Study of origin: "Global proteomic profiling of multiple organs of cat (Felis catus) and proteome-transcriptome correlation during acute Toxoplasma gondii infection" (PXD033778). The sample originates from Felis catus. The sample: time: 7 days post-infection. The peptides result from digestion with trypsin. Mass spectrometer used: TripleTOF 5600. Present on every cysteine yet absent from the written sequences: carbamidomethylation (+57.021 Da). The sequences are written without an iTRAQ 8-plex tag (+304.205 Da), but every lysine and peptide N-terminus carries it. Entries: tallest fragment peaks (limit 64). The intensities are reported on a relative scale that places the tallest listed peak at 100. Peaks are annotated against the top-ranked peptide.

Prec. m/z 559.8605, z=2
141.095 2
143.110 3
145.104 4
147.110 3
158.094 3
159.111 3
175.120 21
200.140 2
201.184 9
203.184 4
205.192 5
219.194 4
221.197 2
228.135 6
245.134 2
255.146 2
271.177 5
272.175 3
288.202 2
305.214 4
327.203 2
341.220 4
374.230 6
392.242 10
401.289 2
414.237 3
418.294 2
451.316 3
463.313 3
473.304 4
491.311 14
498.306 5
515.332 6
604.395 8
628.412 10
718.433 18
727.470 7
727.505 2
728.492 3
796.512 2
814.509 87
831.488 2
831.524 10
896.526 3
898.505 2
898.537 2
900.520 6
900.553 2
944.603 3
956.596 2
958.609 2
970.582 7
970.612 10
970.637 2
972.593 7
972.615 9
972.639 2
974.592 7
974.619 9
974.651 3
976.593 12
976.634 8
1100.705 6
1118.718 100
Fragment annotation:
y1 175.120
y2 288.202
y3 401.289
y4 515.332
y5 628.412
y6 727.470
b1 392.242
b2 491.311
b3 604.395
b4 718.433
b5 831.524
b6 944.603
y1-NH3 158.094
y2-NH3 271.177
y4-NH3 498.306
b2-H2O 473.304
b5-NH3 814.509
a2 463.313
p 1118.718
int IN-CO 200.140
int IN 228.135
int VIN 327.203
whole tag 305.214
Suggested sequence: SVINLLR
P(correct): 0.99
PTMs: only the fixed ones
Elemental formula: C43[13C]7H91N14[15N]O13
Calculated mass: 1117.7126 Da
Bonds covered: 6 of 6
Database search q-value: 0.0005
Protein: Ribulose-phosphate 3-epimerase (RPE, A0ABI7YQ01)
Residues: 208-214
Organism: Felis catus